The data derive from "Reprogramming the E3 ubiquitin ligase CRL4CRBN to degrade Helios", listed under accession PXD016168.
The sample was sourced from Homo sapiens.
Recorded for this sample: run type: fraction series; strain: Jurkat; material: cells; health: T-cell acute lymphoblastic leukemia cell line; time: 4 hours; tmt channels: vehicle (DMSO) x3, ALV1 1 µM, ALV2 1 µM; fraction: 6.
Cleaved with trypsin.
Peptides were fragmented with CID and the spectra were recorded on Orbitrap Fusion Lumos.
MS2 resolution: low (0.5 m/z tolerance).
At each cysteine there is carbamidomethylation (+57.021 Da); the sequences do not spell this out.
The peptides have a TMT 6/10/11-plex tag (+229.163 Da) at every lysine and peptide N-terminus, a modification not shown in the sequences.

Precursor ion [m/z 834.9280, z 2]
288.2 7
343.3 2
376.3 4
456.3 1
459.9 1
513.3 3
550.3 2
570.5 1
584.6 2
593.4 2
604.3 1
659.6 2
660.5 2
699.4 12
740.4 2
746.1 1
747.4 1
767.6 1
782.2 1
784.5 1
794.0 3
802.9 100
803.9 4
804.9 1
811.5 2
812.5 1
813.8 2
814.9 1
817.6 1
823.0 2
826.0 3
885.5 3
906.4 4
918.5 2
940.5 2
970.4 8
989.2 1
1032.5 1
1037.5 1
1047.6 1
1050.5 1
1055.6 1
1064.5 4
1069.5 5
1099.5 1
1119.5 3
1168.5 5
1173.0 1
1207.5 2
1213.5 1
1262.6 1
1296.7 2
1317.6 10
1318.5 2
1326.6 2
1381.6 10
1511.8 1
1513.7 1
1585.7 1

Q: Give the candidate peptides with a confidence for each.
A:
  LLQDGEFSM[Oxidation]DLR [99%]

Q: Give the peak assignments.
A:
699.4  b4
1381.6  b10
970.4  y8
288.2  y2
826.0  p-H2O^2
1119.5  b8
885.5  b6

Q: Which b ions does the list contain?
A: b4, b6, b8 and b10.

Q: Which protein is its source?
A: Profilin-1 (PFN1, P07737), residues 78 to 89.

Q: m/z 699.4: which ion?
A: The ion b4 gives the peak at m/z 699.4; it corresponds to the first 4 residues (LLQD), charge 1+.

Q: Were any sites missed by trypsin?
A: No.